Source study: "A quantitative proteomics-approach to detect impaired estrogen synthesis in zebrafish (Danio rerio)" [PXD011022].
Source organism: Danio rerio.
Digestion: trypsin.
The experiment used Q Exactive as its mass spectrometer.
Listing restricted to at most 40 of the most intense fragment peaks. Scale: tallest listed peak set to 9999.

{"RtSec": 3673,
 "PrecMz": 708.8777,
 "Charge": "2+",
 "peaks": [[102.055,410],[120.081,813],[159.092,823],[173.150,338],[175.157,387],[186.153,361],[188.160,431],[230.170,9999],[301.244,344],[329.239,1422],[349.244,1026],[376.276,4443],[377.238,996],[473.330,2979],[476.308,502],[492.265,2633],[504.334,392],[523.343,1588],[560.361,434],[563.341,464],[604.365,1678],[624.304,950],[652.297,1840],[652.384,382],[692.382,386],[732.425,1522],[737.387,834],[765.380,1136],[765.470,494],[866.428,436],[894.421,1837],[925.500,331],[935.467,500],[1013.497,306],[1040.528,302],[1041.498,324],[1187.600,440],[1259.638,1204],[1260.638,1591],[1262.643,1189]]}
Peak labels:
- 102.055: E immonium
- 120.081: F immonium
- 230.170: tag ion
- 349.244: a1
- 376.276: y1
- 377.238: b1
- 492.265: b2
- 523.343: y2
- 624.304: a3
- 652.297: b3
- 652.384: y3
- 737.387: a4
- 765.380: b4
- 765.470: y4
- 866.428: a5
- 894.421: b5
- 925.500: y5
- 1013.497: a6
- 1040.528: y6
- 1041.498: b6
Peptide call: [TMT6plex]-FDC[Carbamidomethyl]LEFK[TMT6plex] (confidence 0.99)
Molecular formula: C60[13C]8H103N11[15N]2O17S; Precursor mass error: -8.2 ppm; Backbone bonds with an ion: 6 of 6; Species: Danio rerio; Precursor neutral mass: 1415.741 Da; Order taken from the database: none